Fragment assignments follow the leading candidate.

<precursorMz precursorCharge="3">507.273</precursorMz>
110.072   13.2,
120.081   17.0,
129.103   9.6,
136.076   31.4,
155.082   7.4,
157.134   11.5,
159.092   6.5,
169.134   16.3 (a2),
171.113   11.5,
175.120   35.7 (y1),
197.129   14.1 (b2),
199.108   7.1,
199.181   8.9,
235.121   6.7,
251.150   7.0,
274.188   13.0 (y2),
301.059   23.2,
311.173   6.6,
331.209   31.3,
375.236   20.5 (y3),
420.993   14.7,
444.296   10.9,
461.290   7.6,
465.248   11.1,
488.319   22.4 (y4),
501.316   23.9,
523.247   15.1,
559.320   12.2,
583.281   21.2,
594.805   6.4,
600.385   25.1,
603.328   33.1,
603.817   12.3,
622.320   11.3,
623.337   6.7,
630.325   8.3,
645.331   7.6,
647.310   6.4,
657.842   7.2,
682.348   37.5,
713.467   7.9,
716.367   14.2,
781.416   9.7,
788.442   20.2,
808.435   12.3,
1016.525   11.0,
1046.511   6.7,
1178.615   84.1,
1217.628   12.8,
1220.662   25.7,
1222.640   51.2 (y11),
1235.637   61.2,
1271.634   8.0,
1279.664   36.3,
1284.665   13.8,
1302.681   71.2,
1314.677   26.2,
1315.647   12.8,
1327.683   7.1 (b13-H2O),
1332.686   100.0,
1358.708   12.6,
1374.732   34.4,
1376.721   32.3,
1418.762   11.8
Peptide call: VPTPNVSVVDLTVR with an aluminium ion in place of three protons (+23.958 Da); the site is not settled (40%)
Measured neutral mass: 1518.797 Da

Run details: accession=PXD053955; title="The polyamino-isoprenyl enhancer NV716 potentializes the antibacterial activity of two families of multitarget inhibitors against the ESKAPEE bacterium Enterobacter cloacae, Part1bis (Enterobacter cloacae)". The analysed material came from Enterobacter cloacae. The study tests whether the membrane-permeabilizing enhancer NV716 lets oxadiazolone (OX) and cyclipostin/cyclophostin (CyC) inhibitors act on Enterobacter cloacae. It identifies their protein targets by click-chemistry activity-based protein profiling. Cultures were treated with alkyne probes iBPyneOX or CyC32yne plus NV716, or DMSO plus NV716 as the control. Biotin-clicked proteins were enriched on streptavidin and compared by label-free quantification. The sample: strain: ATCC 23355; material: cell lysate; extract: streptavidin enrichment of click-labelled proteins. Digestion protease: trypsin. The instrument in this experiment was Q Exactive Plus. Fragments with a clear isotope pattern were recalculated as singly charged ions.